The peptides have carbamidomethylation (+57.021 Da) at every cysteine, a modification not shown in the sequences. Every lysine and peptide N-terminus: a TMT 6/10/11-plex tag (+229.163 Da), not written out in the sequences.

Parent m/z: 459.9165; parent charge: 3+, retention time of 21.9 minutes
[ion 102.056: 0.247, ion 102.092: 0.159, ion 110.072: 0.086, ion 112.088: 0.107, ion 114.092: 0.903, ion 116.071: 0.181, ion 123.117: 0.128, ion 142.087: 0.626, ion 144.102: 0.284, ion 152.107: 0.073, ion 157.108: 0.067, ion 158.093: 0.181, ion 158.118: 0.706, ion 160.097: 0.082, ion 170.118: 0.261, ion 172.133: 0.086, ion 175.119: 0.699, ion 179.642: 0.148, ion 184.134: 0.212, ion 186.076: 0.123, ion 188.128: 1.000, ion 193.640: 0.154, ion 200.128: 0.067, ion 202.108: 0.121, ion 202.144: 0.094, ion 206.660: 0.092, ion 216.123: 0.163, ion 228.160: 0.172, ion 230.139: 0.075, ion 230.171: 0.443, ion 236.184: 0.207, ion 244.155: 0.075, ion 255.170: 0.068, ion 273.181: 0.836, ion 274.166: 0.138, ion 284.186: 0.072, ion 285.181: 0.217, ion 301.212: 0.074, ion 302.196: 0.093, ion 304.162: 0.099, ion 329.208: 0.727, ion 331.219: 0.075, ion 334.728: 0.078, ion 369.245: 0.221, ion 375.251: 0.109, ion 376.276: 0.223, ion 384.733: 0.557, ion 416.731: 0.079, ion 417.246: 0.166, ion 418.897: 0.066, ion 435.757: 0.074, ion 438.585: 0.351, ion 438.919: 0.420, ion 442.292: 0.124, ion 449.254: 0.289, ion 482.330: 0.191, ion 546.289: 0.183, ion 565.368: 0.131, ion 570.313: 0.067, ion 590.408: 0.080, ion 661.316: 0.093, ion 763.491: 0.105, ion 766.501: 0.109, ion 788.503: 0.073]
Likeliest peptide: RLM[+15.9949]ADELER (0.90)
Modified residues: oxidation on M3
Theoretical neutral mass: 1376.7285 Da
Precursor mass error: -0.6 ppm
Share of listed intensity explained: 24%
Taxon: Mus musculus
Order not fixed by the main ion series: L2-A4
Annotated peaks:
- E immonium, 102.06
- R-NH3 immonium, 112.09
- y1-H2O, 157.11
- y1-NH3, 158.09
- y1, 175.12
- b1++, 193.64
- cleaved tag, 230.17
- y2, 304.16
- b5++, 416.73
- y3, 417.25
- precursor-CH4SO+++, 438.59
- precursor-CH4SO+++ iso1, 438.92
- b2-NH3, 482.33
- y4, 546.29
- y5, 661.32

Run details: The sample was prepared from Mus musculus. Sample conditions: strain: C57BL/6 background; material: tibialis anterior muscle; health: mixed: healthy and Duchenne muscular dystrophy models; time: 16 weeks of age; multiplexed genotypes: wild type, mdx, mdx52 (3 mice each); fraction: IEF fraction 67. Protein cleavage by trypsin. Acquisition: HCD on Q Exactive.